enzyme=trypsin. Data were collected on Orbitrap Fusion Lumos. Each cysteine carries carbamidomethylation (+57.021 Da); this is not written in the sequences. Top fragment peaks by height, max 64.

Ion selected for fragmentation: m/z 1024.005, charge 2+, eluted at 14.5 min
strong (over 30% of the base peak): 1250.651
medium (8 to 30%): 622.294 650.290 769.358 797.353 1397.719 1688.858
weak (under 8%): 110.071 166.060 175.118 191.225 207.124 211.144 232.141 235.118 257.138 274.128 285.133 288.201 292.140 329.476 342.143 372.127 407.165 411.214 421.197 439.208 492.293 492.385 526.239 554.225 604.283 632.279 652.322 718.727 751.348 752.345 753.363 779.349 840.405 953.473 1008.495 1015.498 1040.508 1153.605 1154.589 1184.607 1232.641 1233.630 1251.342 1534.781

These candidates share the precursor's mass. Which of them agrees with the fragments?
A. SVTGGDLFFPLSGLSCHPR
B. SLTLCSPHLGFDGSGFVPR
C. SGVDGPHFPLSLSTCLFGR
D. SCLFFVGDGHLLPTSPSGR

Answer: C, SGVDGPHFPLSLSTCLFGR. Count the b and y ions that match: 1 for A, 1 for B, 15 for C and 2 for D.

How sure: 99%
Assigned peaks:
110.071: imm(H)
175.118: y1
207.124: PH-CO internal
211.144: PL internal
232.141: y2
235.118: PH internal
257.138: HF-CO internal
285.133: HF internal
292.140: GPH internal
407.165: DGPH internal
439.208: GPHF internal
492.293: y4
622.294: a7
632.279: b7-H2O
650.290: b7
652.322: y5
753.363: y6
769.358: b15-H2O^2+
779.349: b8-H2O
797.353: b8
840.405: y7
953.473: y8
1015.498: p-NH3^2+
1040.508: y9
1153.605: y10
1232.641: y11-H2O
1233.630: y11-NH3
1250.651: y11
1397.719: y12
1534.781: y13
1688.858: y15